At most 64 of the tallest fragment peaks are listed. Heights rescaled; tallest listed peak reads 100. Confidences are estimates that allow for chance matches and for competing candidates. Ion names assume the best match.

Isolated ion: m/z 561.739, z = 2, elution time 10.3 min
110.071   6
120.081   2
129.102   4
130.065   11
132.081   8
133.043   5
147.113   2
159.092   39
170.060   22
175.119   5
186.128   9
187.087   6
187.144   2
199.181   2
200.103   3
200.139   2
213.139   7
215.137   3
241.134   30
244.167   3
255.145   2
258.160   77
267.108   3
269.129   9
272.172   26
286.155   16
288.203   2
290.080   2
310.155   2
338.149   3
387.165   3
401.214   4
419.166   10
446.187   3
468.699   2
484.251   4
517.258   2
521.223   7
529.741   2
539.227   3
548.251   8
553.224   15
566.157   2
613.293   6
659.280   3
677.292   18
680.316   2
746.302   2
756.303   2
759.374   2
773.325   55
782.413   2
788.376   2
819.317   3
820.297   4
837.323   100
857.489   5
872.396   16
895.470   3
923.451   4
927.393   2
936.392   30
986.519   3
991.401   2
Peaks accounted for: {"175.119": "y1 +R", "272.172": "y2 +P", "401.214": "y3 +E", "548.251": "y4 +M(+15.99)", "677.292": "y5 +E", "837.323": "y6 +C(+57.02)", "419.166": "y6^2+", "936.392": "y7 +V", "468.699": "y7^2+", "286.155": "b2 +WV", "446.187": "b3 +C(+57.02)", "255.145": "y2-NH3", "484.251": "y4-CH4SO", "613.293": "y5-CH4SO", "659.280": "y5-H2O", "773.325": "y6-CH4SO", "819.317": "y6-H2O", "820.297": "y6-NH3", "387.165": "y6-CH4SO^2+", "872.396": "y7-CH4SO", "258.160": "a2", "529.741": "precursor-CH4SO^2+", "553.224": "precursor-NH3^2+", "290.080": "int. C(+57.02)E", "566.157": "int. C(+57.02)EM(+15.99)E", "133.043": "Imm-C(cam)", "159.092": "Imm-W"}
First choice: WVC(+57.02)EM(+15.99)EPR (prob. 99%)
Chemical formula: C47H71N13O15S2
Intensity explained: 71%
Measured neutral mass: 1121.463 Da

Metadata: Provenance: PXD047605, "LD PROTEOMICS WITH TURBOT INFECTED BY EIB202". organism=Scophthalmus maximus. Recorded for this sample: material: liver lipid droplets; time: 48 hours post-injection; treatment: PBS injection (control). Peptides were generated by digestion with trypsin. Instrument: Q Exactive HF; fragmentation: HCD.